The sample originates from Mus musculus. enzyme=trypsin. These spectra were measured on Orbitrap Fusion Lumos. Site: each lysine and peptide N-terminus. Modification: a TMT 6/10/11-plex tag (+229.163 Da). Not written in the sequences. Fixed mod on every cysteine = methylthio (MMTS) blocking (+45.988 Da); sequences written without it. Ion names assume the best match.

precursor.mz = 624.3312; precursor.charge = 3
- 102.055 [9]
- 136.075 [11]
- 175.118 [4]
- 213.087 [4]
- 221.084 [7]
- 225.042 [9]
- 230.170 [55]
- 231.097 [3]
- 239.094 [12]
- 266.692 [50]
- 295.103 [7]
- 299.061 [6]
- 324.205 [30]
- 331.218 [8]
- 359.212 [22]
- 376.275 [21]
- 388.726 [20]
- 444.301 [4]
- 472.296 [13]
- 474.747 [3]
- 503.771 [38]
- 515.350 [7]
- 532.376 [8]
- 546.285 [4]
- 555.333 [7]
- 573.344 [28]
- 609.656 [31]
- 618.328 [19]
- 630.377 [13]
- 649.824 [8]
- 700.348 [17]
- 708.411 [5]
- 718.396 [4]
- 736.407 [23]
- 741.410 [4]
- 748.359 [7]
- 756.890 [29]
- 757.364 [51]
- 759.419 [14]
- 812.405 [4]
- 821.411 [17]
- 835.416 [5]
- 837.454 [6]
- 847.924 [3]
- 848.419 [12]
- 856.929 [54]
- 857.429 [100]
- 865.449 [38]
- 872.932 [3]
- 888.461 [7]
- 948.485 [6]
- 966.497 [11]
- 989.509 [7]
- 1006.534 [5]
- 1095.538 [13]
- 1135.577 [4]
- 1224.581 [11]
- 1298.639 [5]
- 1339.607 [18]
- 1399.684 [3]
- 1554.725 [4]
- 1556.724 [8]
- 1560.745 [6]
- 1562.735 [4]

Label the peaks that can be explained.
immonium E = 102.055, immonium Y = 136.075, int(Q[+0.9840]T-H2O) = 213.087, tag ion = 230.170, int(Q[+0.9840]T) = 231.097, y2 2+ = 266.692, y3 2+ = 324.205, a1 = 331.218, b1 = 359.212, y1 = 376.275, y4 2+ = 388.726, a2 = 444.301, b2 = 472.296, y6 2+ = 503.771, y2-NH3 = 515.350, y2 = 532.376, b3-H2O = 555.333, b3 = 573.344, prec-H2O 3+ = 618.328, y3-NH3 = 630.377, y8 2+ = 649.824, y9 2+ = 700.348, a4 = 708.411, b4-H2O = 718.396, b4 = 736.407, b10 2+ = 748.359, y10 2+ = 756.890, y4-NH3 = 759.419, a5 = 837.454, b5-NH3 = 848.419, b5 = 865.449, y5-NH3 = 888.461, b6-H2O = 948.485, b6 = 966.497, y6-NH3 = 989.509, y6 = 1006.534, b7 = 1095.538, y7 = 1135.577, b8 = 1224.581, y8 = 1298.639, b9 = 1339.607, y9 = 1399.684

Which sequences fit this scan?
#1 ELTYQ[+0.9840]TEEDRK: near certain

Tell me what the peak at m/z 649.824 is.
Peak m/z 649.824 -> y8 2+: the last 8 residues (YQTEEDRK), charge 2+.